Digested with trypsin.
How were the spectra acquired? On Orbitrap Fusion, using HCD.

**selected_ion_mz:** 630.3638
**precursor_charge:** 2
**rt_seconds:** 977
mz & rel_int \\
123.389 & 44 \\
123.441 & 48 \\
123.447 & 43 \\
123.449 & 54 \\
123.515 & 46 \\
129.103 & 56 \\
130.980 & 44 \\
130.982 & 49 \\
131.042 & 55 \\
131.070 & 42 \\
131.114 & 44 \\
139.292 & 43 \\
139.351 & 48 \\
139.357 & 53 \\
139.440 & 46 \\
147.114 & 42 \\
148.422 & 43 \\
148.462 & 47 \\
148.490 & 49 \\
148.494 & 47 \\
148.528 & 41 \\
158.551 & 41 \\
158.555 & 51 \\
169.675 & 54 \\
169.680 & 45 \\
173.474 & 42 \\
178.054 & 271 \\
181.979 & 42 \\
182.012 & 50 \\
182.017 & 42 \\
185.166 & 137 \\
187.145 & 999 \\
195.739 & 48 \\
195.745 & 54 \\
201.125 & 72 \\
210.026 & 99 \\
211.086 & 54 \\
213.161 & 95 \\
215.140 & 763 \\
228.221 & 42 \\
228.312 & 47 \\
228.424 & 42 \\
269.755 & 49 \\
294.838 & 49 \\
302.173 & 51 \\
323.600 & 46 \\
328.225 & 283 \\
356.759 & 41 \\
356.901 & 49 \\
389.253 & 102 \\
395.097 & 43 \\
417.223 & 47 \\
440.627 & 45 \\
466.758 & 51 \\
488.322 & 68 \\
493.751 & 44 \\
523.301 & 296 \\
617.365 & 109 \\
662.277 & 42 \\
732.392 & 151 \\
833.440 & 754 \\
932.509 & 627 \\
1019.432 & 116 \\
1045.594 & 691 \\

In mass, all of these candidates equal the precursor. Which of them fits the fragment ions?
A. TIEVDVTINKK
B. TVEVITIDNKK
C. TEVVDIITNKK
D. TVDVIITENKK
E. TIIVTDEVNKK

Candidate E. Per candidate, the matched b and y ions number 5 for A, 4 for B, 2 for C, 3 for D and 13 for E.

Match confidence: secure, 99%
Marked peaks: 147.114 (y1); 389.253 (y3); 488.322 (y4); 617.365 (y5); 732.392 (y6); 833.440 (y7); 417.223 (y7++); 932.509 (y8); 466.758 (y8++); 1045.594 (y9); 523.301 (y9++); 215.140 (b2); 328.225 (b3); 129.103 (y1-H2O); 187.145 (a2); 185.166 (int. IV-CO); 201.125 (int. VT); 213.161 (int. IV)